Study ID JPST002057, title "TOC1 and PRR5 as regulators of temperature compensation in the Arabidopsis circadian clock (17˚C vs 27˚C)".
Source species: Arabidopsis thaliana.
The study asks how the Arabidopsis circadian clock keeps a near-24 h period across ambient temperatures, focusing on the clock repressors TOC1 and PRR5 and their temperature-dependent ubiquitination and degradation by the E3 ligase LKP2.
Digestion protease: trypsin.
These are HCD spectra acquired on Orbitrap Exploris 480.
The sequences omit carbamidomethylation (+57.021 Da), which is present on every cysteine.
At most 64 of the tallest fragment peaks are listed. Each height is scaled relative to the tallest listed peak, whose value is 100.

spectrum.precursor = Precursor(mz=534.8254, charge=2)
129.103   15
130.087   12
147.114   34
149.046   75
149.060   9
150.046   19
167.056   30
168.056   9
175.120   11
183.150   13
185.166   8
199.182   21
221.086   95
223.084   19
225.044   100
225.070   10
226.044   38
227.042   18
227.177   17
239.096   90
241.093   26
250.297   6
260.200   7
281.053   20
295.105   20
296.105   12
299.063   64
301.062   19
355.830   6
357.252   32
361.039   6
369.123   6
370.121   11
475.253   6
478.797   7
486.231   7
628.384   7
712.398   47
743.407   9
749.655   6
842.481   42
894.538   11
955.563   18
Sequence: ILVDRDPIK
Assignment confidence: 0.99
PTMs: none; Precursor error: +2.2 ppm; Intensity explained: 26%; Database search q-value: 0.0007; Source protein: Photosystem I P700 chlorophyll a apoprotein A1 (psaA, P56766); Protein positions: 12-20; Taxon: Arabidopsis thaliana; Measured neutral mass: 1067.636 Da; Order not shown by the fragments: R5-D6
Assigned peaks:
* 712.398 = b6
* 842.481 = y7
* 147.114 = y1
* 357.252 = y3
* 199.182 = a2
* 955.563 = y8
* 227.177 = b2
* 129.103 = y1-H2O
* 130.087 = y1-NH3
* 743.407 = y6
* 486.231 = VDRD internal
* 628.384 = y5
* 260.200 = y2